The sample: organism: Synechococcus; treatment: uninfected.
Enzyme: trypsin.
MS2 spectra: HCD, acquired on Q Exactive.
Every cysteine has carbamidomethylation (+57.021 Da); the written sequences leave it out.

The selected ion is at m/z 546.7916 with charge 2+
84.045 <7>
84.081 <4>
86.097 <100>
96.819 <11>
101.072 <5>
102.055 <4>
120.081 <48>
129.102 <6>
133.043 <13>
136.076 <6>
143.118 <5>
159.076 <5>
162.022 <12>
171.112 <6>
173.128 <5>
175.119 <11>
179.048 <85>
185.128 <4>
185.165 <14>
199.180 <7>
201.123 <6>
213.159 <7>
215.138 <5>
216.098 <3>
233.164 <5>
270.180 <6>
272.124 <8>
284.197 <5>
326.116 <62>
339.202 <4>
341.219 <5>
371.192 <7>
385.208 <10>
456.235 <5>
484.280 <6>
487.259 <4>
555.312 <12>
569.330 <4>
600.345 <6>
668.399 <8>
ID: VLDGVIAVFC, 99%
Molecular formula: C50H81N11O14S
Monoisotopic mass: 1091.5685 Da
Precursor error: +0.1 ppm
Explained intensity: 74%
Bond coverage: 6 of 9
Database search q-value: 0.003
Precursor neutral mass: 1091.569 Da
Cleavage: one end was not made by the enzyme
Stretches of unproven order: V1-L2, D3-G4, I6-A7
Peak identities: imm. L/I 86.097 | imm. F 120.081 | imm. C(cam) 133.043 | internal-AV-CO 143.118 | internal-AV 171.112 | y_1+ 179.048 | internal-IA 185.128 | a_2+ 185.165 | b_2+ 213.159 | internal-GVI 270.180 | internal-DGV 272.124 | internal-VIA 284.197 | y_2+ 326.116 | internal-GVIA 341.219 | b_4+ 385.208 | b_5+ 484.280 | b_7+ 668.399